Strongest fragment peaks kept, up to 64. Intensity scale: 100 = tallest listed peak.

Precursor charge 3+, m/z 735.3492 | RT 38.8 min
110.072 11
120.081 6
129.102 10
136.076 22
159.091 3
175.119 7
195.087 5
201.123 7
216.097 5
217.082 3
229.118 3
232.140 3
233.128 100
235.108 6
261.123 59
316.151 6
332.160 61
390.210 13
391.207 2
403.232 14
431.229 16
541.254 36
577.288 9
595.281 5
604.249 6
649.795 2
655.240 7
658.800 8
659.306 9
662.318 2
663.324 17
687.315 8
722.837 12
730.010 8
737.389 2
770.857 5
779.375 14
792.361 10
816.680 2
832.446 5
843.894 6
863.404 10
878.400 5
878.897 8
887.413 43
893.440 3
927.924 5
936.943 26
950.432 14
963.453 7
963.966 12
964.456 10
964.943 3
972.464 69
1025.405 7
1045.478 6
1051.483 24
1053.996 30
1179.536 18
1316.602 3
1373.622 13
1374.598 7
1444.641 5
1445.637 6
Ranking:
  PYAVSELAGHQTSAESWGTGR, firm, 99%
Modified residues: none | Elemental formula: C95H142N28O33 | Calculated mass: 2203.0294 Da | Explained intensity: 84% | Cleavages seen: 18 of 20 | Protein: Large ribosomal subunit protein uL4 (RPL4, P36578) | Protein positions: 51-71 | Taxon: Homo sapiens | Measured neutral mass: 2203.026 Da | Order not fixed by the main ion series: S16-W17, G18-T19
Interpreted peaks:
mz,ion
110.072,H immonium
136.076,Y immonium
159.091,W immonium
175.119,y1
195.087,int. GH
216.097,int. GTG
217.082,int. SE
232.140,y2
233.128,a2
235.108,int. YA
261.123,b2
316.151,int. VSE
332.160,b3
390.210,y4
403.232,a4
431.229,b4
577.288,b11^2+
649.795,y12-H2O^2+
658.800,y12^2+
659.306,y12^2+ isotope
662.318,b13-H2O^2+
663.324,y6
687.315,y13^2+
722.837,y14^2+
770.857,y15-NH3^2+
779.375,y15^2+
792.361,y7
843.894,y16^2+
863.404,y8
878.400,y17-H2O^2+
878.897,y17-NH3^2+
887.413,y17^2+
927.924,b18-NH3^2+
936.943,y18^2+
950.432,y9
963.453,y19-H2O^2+
972.464,y19^2+
1045.478,y20-NH3^2+
1051.483,y10
1053.996,y20^2+
1179.536,y11
1316.602,y12
1373.622,y13
1444.641,y14
1445.637,y14 isotope

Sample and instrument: The sample is from Homo sapiens. Peptides were fragmented with HCD.